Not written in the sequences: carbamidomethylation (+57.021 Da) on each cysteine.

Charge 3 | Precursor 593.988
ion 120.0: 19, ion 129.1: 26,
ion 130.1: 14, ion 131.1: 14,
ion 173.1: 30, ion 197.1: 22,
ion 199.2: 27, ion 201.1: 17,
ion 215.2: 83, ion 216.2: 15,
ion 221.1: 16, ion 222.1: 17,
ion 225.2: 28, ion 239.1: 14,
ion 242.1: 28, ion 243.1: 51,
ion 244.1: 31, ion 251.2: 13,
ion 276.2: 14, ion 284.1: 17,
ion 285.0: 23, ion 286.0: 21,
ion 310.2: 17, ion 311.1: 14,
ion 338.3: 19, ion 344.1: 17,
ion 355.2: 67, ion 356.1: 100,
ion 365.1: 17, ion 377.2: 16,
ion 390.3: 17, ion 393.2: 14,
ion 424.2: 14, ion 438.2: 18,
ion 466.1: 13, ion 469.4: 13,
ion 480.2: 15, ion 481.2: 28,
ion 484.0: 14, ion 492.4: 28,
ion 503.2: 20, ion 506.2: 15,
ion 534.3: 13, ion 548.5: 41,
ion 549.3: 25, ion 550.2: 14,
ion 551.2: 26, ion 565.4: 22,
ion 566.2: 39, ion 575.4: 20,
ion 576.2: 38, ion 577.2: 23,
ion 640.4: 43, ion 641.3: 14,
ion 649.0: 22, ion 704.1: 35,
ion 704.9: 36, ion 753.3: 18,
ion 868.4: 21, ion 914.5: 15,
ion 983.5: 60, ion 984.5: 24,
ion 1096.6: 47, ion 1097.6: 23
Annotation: 276.2 [y(2)] | 503.2 [y(4)] | 640.4 [y(5)] | 377.2 [y(6)(2+)] | 868.4 [y(7)] | 983.5 [y(8)] | 492.4 [y(8)(2+)] | 1096.6 [y(9)] | 548.5 [y(9)(2+)] | 649.0 [y(11)(2+)] | 243.1 [b(2)] | 129.1 [y(1)-H2O] | 704.1 [y(12)-H2O(2+)] | 225.2 [b(2)-H2O] | 338.3 [b(3)-H2O] | 215.2 [a(2)] | 390.3 [y(3) or b(7)-H2O(2+)] | 753.3 [y(6) or b(13)(2+)] | 641.3 [y(5) 13C] | 984.5 [y(8) 13C] | 1097.6 [y(9) 13C]
Best hit: ELIQSIIN(+0.98)DIHLNEK
Confidence: almost certain, 99%
Could also be: none
Molecular formula: C78H130N20O27 | Monoisotopic mass: 1778.9414 Da | Intensity explained: 40%

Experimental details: Origin (species): Plasmodium berghei anka. Conditions of this sample: strain: ANKA. Fragment m/z values are accurate only to about 0.5.